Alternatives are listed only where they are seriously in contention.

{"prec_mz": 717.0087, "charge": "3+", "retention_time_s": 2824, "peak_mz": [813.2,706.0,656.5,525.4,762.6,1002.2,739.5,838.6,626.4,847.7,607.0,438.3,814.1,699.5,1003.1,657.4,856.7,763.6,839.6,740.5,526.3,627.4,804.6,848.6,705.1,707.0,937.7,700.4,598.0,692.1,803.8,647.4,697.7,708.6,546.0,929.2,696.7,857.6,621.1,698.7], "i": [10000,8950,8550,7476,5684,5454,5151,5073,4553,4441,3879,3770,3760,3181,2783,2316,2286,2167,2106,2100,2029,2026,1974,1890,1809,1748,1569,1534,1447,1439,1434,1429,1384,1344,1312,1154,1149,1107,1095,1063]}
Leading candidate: SGRYEMEETEVVITSYQK
Probability correct: 0.90
Chemical formula: C92H145N23O34S; Monoisotopic mass: 2148.0045 Da; Error: -0.1 ppm; Matched intensity: 69%; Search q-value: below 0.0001; Source protein: Non-muscle caldesmon (Cald1, Q62736); Precursor neutral mass: 2148.004 Da
Fragment matches:
y3+: 438.3
y4+: 525.4
y5+: 626.4
y6+: 739.5
y7+: 838.6
y8+: 937.7
b10++: 607.0
b11++: 656.5
b12++: 706.0
b13++: 762.6
b14++: 813.2
b15++: 856.7
b17++: 1002.2
b10-H2O++: 598.0
b11-H2O++: 647.4
b16-H2O++: 929.2
y4+ iso1: 526.3
y5+ iso1: 627.4
y6+ iso1: 740.5
y7+ iso1: 839.6

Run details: Species of origin: Rattus norvegicus. Proteolytic enzyme: trypsin. Spectrometer: Orbitrap Fusion Lumos. MS2 resolution: low (0.5 m/z tolerance).